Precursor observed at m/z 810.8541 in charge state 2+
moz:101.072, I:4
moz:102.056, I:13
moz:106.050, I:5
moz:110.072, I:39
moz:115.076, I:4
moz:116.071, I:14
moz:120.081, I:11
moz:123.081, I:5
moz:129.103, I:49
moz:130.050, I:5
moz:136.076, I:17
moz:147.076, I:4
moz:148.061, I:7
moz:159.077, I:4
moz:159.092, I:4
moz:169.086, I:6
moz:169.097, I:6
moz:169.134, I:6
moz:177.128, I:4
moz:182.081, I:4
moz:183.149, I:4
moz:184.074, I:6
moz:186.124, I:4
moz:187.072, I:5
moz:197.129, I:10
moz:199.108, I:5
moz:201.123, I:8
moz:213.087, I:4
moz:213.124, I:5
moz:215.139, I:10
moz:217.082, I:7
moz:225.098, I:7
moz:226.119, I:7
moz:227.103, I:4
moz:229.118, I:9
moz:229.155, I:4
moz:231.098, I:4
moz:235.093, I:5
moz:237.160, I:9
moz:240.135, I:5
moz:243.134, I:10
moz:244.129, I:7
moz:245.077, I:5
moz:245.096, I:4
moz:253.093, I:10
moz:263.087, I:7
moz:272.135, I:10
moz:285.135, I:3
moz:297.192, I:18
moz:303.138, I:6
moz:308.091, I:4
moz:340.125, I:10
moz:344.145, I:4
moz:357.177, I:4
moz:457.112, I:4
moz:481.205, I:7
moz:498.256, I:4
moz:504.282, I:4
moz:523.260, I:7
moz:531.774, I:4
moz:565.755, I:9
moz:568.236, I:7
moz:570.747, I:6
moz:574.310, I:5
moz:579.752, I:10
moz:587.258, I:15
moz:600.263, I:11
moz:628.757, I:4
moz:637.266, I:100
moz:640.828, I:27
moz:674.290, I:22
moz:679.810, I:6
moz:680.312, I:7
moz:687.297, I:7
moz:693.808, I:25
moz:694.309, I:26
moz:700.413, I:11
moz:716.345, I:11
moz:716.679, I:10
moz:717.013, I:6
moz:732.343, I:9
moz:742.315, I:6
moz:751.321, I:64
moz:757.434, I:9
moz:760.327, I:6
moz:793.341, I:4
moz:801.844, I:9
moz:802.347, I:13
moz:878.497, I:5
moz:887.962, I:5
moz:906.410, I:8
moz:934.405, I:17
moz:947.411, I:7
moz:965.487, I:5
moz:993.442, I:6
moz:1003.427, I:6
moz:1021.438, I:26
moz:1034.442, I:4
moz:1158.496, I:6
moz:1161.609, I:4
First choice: RDWESPYSHDLDT, probability 0.99
Mods: none
Molecular formula: C70H97N19O26
Monoisotopic mass: 1619.6852 Da
Mass error: +5.2 ppm
Share of listed intensity explained: 54%
Bond coverage: 9 of 12
Ions assigned:
637.266  b10(2+)
751.321  b12(2+)
110.072  H immonium
694.309  b11(2+)+i
1021.438  b8
693.808  b11(2+)
674.290  b5
934.405  b7
136.076  Y immonium
587.258  b4
802.347  prec-18(2+)+i
102.056  y1-18
600.263  y5
253.093  internal-HD
272.135  b2
340.125  internal-SHD
579.752  b9(2+)
229.118  internal-DL
801.844  prec-18(2+)
201.123  internal-DL-28
906.410  a7
225.098  internal-SH
217.082  y2-18
481.205  internal-HDLD
947.411  y8
687.297  y6
570.747  b9-18(2+)
742.315  b12-18(2+)
1003.427  b8-18
993.442  a8
1158.496  b9
235.093  y2
1034.442  y9
344.145  internal-DLD
628.757  b10-17(2+)
159.092  W immonium

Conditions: The sample was obtained from Mus musculus. Recorded for this sample: material: brain; strain: C57BL/KS; genotype: Lepr db/+; health: lean control; time: age 15 weeks. Sample preparation did not include digestion with a protease. Precursors were fragmented using HCD.